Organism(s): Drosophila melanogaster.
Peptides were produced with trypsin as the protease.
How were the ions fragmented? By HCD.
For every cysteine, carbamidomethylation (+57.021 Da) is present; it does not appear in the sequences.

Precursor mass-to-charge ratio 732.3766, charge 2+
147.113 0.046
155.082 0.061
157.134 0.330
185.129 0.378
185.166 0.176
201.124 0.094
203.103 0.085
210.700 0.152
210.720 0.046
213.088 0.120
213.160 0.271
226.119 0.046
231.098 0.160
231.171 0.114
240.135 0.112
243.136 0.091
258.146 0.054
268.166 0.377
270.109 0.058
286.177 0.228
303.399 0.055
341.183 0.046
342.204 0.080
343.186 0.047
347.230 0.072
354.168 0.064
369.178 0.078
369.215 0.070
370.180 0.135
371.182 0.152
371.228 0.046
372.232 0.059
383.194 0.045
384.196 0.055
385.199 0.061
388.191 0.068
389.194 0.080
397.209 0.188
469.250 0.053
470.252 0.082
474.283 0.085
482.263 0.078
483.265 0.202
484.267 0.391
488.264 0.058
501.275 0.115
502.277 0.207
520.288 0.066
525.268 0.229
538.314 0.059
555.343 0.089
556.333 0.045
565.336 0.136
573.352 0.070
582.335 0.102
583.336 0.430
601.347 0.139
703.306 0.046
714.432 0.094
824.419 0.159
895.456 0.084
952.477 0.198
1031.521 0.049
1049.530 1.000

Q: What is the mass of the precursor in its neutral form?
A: Result 1462.739 Da; calc: (m/z − 1.00728) × 2.

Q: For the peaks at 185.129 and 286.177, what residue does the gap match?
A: Taking the difference yields 101.048, in agreement with threonine (T), residue mass 101.048.

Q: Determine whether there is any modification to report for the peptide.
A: None to report.

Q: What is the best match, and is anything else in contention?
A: ALTEPGAGSDAFSLK
Match probability: 99%

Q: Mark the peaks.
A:
147.113 → y1
155.082 → internal-PG
157.134 → a2
185.129 → b2
201.124 → internal-SL
203.103 → internal-TE-CO
213.088 → internal-TE-H2O
226.119 → internal-PGA
231.098 → internal-TE
268.166 → b3-H2O
286.177 → b3
347.230 → y3
397.209 → b4-H2O
525.268 → y11++
565.336 → y5
824.419 → y8
895.456 → y9
952.477 → y10
1031.521 → y11-H2O
1049.530 → y11

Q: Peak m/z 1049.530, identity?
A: The annotation at m/z 1049.530 is y11, which stands for the last 11 residues (PGAGSDAFSLK), charge 1+.